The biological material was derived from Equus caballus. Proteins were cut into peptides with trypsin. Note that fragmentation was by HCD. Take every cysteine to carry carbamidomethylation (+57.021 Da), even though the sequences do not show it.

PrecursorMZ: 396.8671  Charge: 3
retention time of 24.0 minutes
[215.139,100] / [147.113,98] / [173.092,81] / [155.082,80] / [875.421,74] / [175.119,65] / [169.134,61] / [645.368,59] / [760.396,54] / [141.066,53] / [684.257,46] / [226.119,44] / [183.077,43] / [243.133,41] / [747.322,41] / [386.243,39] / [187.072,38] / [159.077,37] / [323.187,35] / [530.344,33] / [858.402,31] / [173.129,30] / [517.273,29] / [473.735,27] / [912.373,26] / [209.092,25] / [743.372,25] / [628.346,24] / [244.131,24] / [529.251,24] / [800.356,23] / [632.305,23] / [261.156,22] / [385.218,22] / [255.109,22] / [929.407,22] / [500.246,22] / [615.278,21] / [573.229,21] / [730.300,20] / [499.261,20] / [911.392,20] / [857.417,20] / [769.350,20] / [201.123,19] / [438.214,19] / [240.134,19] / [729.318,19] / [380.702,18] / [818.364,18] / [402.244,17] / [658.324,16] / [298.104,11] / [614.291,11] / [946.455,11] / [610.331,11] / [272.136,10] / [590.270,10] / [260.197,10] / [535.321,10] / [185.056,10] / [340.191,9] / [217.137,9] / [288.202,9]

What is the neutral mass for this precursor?
Multiplying (m/z − 1.00728) by 3 gives a neutral mass of 1187.579 Da.

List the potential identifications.
IEADDDRLNK
Probability correct: 99%

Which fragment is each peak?
147.113 -> y1; 215.139 -> a2; 243.133 -> b2; 244.131 -> y2-NH3; 261.156 -> y2; 323.187 -> y5^2+; 380.702 -> y6^2+; 385.218 -> internal DRL; 438.214 -> y7^2+; 473.735 -> y8^2+; 499.261 -> internal DRLN; 500.246 -> internal DDRL; 529.251 -> y9-H2O^2+; 530.344 -> y4; 628.346 -> y5-NH3; 645.368 -> y5; 743.372 -> y6-NH3; 760.396 -> y6; 857.417 -> y7-H2O; 858.402 -> y7-NH3; 875.421 -> y7; 946.455 -> y8